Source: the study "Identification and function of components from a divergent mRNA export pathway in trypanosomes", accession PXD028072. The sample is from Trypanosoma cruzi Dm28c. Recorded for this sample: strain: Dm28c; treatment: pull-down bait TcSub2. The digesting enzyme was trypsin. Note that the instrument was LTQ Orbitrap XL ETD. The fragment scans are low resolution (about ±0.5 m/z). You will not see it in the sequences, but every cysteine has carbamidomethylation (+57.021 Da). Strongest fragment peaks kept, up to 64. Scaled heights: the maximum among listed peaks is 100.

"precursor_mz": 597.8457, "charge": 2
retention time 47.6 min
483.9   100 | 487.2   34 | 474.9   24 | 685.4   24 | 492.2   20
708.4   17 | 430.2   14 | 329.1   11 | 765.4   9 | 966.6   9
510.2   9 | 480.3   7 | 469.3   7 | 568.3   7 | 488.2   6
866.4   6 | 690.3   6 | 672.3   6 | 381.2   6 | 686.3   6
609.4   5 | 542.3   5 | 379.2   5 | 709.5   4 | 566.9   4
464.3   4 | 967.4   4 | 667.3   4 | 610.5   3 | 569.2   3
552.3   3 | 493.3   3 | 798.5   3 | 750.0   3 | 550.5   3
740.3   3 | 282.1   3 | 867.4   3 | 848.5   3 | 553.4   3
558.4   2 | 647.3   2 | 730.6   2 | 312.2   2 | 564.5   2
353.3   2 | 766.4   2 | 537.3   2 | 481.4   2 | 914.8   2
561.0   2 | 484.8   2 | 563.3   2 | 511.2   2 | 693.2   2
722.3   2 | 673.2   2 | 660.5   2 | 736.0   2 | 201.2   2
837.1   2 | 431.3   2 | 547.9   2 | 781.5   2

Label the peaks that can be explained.
a(2): 201.2
y(3)-17: 312.2
y(3): 329.1
b(4)-18: 379.2
y(4): 430.2
y(4) 13C: 431.3
y(5)-18: 469.3
y(10)-18^2: 474.9
y(10)^2: 483.9
y(5): 487.2
y(5) 13C: 488.2
b(5)-18: 492.2
b(5)-18 13C: 493.3
b(5): 510.2
b(5) 13C: 511.2
y(6)-18: 568.3
b(6): 609.4
y(7)-18: 667.3
y(7): 685.4
y(7) 13C: 686.3
b(7)-18: 690.3
b(7): 708.4
b(7) 13C: 709.5
b(8): 765.4
b(8) 13C: 766.4
y(8)-17: 781.5
y(8): 798.5
b(9)-18: 848.5
b(9): 866.4
b(9) 13C: 867.4
y(10): 966.6
y(10) 13C: 967.4

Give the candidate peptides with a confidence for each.
EVPAIVVGTPGR (confident, 99%)